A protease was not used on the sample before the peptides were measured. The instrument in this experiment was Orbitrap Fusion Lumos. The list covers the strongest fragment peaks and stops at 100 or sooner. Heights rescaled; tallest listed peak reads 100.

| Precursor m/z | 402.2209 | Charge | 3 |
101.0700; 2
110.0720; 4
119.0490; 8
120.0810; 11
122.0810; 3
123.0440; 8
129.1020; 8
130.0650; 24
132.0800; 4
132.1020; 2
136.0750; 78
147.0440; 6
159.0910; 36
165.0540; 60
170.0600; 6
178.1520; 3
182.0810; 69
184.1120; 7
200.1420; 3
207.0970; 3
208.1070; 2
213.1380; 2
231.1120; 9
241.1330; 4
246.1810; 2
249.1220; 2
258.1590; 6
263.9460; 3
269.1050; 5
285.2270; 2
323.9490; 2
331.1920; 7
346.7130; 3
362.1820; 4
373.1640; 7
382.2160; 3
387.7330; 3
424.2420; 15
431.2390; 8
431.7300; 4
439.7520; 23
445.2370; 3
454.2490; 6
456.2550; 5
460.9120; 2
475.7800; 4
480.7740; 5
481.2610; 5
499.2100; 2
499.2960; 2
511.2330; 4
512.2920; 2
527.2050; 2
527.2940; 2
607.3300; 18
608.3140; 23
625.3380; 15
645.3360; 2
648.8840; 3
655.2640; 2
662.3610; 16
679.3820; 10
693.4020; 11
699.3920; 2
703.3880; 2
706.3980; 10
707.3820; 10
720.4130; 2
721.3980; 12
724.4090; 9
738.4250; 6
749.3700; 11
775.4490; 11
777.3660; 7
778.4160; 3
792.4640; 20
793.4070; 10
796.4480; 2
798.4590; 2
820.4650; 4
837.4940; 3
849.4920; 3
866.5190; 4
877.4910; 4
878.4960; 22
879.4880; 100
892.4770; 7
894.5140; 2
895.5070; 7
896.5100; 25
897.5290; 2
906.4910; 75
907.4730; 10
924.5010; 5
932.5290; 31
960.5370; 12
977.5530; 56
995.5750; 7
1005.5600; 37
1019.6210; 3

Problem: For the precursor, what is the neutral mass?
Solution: Evaluating 3 × (m/z − 1.00728) gives 1203.641 Da.

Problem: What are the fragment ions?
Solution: 182.0810 y1+, 382.2160 b3+, 625.3380 b5+, 738.4250 b6+, 924.5010 b7+, 512.2920 b8++, 481.2610 y7-H2O++, 208.1070 b2-H2O+, 607.3300 b5-H2O+, 608.3140 b5-NH3+, 720.4130 b6-H2O+, 721.3980 b6-NH3+, 906.4910 b7-H2O+, 907.4730 b7-NH3+, 454.2490 b7-NH3++, 1005.5600 b8-H2O+, 101.0700 a1+, 896.5100 a7+, 796.4480 internal PRKDLW, 136.0750 imm(Y), 159.0910 imm(W)

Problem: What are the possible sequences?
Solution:
1) QPRKDLWVY (0.99)

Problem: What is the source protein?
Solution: Kelch repeat and BTB domain-containing protein 7 (KBTBD7, Q8WVZ9, Homo sapiens), residues 400 to 408.

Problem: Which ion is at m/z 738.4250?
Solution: Ion: b6+. m/z: 738.4250. Corresponds to the first 6 residues (QPRKDL), charge 1+.

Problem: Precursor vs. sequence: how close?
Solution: Using the theoretical m/z of 402.2206, one obtains an error of +0.7 ppm.

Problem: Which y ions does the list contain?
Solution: y1.